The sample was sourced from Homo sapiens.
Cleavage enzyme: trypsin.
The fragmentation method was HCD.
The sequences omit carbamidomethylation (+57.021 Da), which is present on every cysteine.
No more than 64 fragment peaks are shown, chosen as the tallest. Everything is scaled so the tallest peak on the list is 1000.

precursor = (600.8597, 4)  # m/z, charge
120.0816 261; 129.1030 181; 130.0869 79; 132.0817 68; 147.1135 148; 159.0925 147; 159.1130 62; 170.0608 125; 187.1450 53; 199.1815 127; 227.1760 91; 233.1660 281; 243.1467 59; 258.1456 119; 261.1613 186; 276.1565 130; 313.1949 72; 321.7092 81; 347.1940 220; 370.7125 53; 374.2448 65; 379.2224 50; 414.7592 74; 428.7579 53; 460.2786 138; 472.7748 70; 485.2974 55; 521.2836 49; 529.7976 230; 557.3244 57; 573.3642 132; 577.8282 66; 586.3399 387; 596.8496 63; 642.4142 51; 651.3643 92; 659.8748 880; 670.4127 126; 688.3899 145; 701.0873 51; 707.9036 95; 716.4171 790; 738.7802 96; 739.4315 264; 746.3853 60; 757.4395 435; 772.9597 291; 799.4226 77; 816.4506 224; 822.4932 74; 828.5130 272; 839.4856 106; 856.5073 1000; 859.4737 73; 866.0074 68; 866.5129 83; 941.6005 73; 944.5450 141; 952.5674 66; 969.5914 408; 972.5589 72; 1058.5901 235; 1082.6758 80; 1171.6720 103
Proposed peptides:
#1 WLRTISVILFLNKQDLLAEK, 99%
Modified residues: none; Monoisotopic mass: 2399.3941 Da; Matched intensity: 92%; Protein match: Guanine nucleotide-binding protein G(s) subunit alpha isoforms short (GNAS, P63092); Residues: 281-300; Species: Homo sapiens
What each peak is: [(856.5073, "b7+"), (659.8748, "y11++"), (716.4171, "y12++"), (757.4395, "b6+"), (969.5914, "b8+"), (586.3399, "y10++"), (772.9597, "y13++"), (233.1660, "internal LF-CO"), (828.5130, "a7+"), (739.4315, "b6-H2O+"), (120.0816, "imm F"), (1058.5901, "y9+"), (529.7976, "y9++"), (816.4506, "y7+"), (347.1940, "y3+"), (261.1613, "internal LF"), (129.1030, "y1-H2O+"), (147.1135, "y1+"), (159.0925, "imm W"), (688.3899, "y6+"), (944.5450, "y8+"), (460.2786, "y4+"), (573.3642, "y5+"), (276.1565, "y2+"), (199.1815, "internal IL-CO"), (670.4127, "b5+"), (258.1456, "y2-H2O+"), (839.4856, "b7-NH3+"), (1171.6720, "y10+"), (738.7802, "y19+++"), (707.9036, "y12-NH3++"), (651.3643, "y11-NH3++"), (227.1760, "internal IL"), (866.5129, "y15++ isotope"), (1082.6758, "b9+"), (130.0869, "y1-NH3+"), (799.4226, "y7-NH3+"), (822.4932, "y14++"), (941.6005, "a8+"), (472.7748, "y8++"), (866.0074, "y15++"), (952.5674, "b8-NH3+"), (577.8282, "y10-NH3++"), (374.2448, "internal ILF"), (243.1467, "internal NK"), (557.3244, "b4+"), (485.2974, "b8++"), (370.7125, "b6-NH3++"), (428.7579, "b7++"), (701.0873, "y18+++"), (642.4142, "a5+"), (379.2224, "b6++"), (521.2836, "y9-NH3++")]